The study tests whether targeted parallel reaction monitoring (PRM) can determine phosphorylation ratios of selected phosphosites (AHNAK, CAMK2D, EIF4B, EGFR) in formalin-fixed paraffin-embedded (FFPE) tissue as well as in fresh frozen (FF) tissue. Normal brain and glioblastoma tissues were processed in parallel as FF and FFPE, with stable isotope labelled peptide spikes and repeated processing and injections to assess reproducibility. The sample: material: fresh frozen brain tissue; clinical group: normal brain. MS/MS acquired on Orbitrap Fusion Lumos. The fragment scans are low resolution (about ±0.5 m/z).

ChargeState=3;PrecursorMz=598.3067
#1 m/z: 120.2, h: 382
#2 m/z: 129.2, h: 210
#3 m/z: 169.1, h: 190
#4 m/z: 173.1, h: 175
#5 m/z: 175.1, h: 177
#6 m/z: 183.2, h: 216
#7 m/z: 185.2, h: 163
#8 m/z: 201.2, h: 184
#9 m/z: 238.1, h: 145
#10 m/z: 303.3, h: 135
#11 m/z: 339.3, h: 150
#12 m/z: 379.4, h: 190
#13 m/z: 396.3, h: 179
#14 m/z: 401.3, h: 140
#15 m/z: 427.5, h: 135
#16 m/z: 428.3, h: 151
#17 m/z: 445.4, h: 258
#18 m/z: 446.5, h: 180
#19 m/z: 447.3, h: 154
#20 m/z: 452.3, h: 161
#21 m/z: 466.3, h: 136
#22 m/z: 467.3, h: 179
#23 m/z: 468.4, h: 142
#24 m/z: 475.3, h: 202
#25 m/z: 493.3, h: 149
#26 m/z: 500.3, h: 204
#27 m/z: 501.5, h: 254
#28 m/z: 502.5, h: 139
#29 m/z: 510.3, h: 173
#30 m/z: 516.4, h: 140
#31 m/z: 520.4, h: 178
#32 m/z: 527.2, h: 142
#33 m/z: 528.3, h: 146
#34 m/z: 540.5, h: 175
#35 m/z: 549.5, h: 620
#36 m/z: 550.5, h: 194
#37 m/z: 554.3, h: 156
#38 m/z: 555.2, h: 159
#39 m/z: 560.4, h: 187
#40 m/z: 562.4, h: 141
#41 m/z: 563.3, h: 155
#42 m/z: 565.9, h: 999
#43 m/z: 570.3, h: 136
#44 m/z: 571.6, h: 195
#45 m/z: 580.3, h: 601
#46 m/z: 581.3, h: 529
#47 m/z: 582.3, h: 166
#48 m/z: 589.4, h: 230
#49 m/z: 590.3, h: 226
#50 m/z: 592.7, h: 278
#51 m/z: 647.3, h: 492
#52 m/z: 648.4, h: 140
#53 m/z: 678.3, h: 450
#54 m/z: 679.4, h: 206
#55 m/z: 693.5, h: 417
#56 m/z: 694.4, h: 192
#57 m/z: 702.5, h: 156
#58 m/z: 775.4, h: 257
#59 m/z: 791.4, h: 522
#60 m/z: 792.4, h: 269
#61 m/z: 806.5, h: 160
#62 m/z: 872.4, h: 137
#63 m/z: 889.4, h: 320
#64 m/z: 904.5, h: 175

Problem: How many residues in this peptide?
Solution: Residue count: 16.

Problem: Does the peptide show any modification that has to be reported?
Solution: Modified: yes (phosphorylation on S4).

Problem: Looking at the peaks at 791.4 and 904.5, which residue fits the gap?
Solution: The separation is 113.1, consistent with leucine or isoleucine (L/I) at residue mass 113.1.

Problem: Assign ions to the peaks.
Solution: 565.9: precursor-H3PO4+++, 549.5: y10-H2O++ or b15+++, 580.3: b6-H3PO4, 791.4: b7, 647.3: y6, 678.3: b6, 693.5: b7-H3PO4, 889.4: y8, 792.4: b7 isotope, 445.4: y8++, 775.4: y7, 590.3: y5, 129.2: a1, 679.4: b6 isotope, 475.3: y4, 694.4: b7-H3PO4 isotope, 396.3: b4-H3PO4 or b7++, 467.3: b5-H3PO4, 904.5: b8, 806.5: b8-H3PO4, 648.4: y6 isotope, 872.4: y8-NH3, 303.3: y2

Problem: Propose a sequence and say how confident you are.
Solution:
#1 RGIS(ph)ALLLNQGDGDRK | very strong, 99%

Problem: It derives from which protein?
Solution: Sodium/calcium exchanger 2 (SLC8A2, Q9UPR5), residues 619 to 634.

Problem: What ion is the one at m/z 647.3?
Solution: m/z 647.3 is identified as y6, representing the last 6 residues (GDGDRK), charge 1+.

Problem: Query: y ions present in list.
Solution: y2, y4, y5, y6, y7 and y8.